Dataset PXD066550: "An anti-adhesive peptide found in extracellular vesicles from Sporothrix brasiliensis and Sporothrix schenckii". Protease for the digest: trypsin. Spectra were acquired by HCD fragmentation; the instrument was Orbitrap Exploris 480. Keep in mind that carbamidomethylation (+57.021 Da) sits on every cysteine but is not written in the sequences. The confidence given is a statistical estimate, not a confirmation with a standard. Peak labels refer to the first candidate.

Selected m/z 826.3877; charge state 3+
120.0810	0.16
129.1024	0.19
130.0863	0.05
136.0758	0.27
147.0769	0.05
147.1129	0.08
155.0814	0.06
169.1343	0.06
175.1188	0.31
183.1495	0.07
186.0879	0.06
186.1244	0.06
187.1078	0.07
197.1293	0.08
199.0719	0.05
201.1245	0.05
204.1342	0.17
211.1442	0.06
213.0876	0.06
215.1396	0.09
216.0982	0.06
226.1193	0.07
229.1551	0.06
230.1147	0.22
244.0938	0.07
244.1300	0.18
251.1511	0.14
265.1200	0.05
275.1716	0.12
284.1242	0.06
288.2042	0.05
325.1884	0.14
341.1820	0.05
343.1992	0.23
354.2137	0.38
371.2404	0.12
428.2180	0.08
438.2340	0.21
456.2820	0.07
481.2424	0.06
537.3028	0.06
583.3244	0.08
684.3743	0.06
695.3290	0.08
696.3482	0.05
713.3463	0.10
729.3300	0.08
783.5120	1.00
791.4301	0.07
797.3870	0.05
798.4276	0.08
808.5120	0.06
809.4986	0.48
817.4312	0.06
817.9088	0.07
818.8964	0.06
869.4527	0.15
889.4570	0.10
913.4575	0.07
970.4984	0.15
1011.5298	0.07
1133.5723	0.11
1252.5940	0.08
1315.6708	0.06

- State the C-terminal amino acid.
  Residue: lysine (K).

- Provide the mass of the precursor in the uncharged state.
  It is 2476.141 Da, since (m/z − 1.00728) × 3 gives that value.

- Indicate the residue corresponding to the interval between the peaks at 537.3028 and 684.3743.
  The interval measures 147.0715 and matches phenylalanine (F), residue mass 147.0684.

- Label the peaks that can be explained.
  Imm-F = 120.08 | y1-H2O = 129.10 | y1-NH3 = 130.09 | Imm-Y = 136.08 | y1 = 147.11 | y2-H2O = 186.12 | y2-NH3 = 187.11 | y2 = 204.13 | b2 = 251.15 | y3 = 275.17 | internal-IANE = 428.22 | y4 = 438.23 | b4 = 481.24 | y5 = 537.30 | y6 = 684.37 | b6 = 729.33 | y8 = 869.45 | b8 = 913.46 | y9 = 970.50 | y10 = 1133.57

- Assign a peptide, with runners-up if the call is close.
  LHTETM(+15.99)IANEGMYTGQFVYAGK [95%] or LHTETMIANEGM(+15.99)YTGQFVYAGK [5%]

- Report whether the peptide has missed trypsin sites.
  Zero missed sites.

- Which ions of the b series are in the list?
  b2, b4, b6 and b8.

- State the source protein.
  60S ribosomal protein L2 (RPL2, A0ABP0B1L6, Sporothrix eucalyptigena), residues 71 to 92; the same sequence is also encoded elsewhere (other genes: 1).

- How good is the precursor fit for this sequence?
  With a calculated m/z of 826.3874, the error comes to +0.4 ppm.